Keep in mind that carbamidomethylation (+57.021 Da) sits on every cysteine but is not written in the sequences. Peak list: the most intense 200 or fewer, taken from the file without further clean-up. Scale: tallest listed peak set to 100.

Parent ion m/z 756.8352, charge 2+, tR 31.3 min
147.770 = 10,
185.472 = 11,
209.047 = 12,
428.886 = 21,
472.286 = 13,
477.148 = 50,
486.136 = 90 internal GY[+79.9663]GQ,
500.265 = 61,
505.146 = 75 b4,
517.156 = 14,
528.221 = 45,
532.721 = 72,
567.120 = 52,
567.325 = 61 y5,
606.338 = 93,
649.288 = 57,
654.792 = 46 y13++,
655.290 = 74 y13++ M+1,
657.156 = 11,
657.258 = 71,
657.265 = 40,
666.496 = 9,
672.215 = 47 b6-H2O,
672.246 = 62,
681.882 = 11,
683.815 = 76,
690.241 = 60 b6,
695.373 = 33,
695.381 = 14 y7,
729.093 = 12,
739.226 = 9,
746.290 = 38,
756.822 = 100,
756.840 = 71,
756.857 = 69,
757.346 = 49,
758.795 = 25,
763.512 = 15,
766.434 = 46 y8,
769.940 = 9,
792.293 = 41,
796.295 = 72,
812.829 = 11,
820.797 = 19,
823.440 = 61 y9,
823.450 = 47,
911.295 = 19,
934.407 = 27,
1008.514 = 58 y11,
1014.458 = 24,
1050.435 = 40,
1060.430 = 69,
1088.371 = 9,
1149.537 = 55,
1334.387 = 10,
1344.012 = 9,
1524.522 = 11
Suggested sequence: GFGY[+79.9663]GQGAGALVHAQ [90%]
Theoretical neutral mass: 1511.6558 Da; Precursor error: +0.0 ppm; Matched intensity: 27%; Bond coverage: 6 of 14; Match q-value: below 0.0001

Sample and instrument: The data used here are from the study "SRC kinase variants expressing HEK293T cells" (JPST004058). This sample is of Homo sapiens origin. The sample: strain: HEK293T; material: cell lysate; extract: TiO2 phosphopeptide enrichment. Cleaved with trypsin.